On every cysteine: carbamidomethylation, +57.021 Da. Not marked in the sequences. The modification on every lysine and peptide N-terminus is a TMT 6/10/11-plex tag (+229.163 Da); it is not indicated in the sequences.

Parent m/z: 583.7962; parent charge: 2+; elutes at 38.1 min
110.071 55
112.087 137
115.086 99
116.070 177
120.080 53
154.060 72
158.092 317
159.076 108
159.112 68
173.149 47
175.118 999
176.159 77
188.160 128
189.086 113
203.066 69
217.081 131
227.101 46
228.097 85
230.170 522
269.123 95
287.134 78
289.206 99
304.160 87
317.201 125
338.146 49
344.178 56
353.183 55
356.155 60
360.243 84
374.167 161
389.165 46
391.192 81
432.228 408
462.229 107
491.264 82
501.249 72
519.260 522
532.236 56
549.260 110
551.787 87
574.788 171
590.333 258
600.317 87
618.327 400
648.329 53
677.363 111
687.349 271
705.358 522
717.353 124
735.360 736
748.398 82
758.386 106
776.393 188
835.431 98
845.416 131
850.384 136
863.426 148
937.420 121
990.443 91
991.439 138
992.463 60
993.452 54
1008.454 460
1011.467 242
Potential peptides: {"SDSVSASER": 0.99}
PTMs: only the fixed ones
Molecular formula: C43[13C]4H80N13[15N]O20
Calculated monoisotopic mass: 1165.5778 Da
Explained intensity: 76%
Cleavages seen: 8 of 8
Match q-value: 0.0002
Protein match: 17S U2 SnRNP complex component HTATSF1 (HTATSF1, O43719)
Precursor neutral mass: 1165.578 Da
Order not fixed by the main ion series: none
Explained peaks:
y1: 175.118
y2: 304.160
y3: 391.192
y4: 462.229
y5: 549.260
y6: 648.329
y7: 735.360
y8: 850.384
b1: 317.201
b2: 432.228
b3: 519.260
b4: 618.327
b5: 705.358
b6: 776.393
b7: 863.426
b8: 992.463
y1-NH3: 158.092
y2-NH3: 287.134
y3-NH3: 374.167
y5-NH3: 532.236
y7-H2O: 717.353
b3-H2O: 501.249
b4-H2O: 600.317
b5-H2O: 687.349
b6-H2O: 758.386
b7-H2O: 845.416
a1: 289.206
a3: 491.264
a4: 590.333
a5: 677.363
a6: 748.398
a7: 835.431
precursor-H2O²⁺: 574.788
internal SA: 159.076
internal SE-CO: 189.086
internal DS: 203.066
internal SE: 217.081
internal DSVS: 389.165
immonium R-NH3: 112.087
intact tag: 230.170

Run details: The material is from Homo sapiens. Sample conditions: strain: MIA PaCa-2; material: cells. The peptides come from proteins digested with trypsin. Spectrometer: Q Exactive.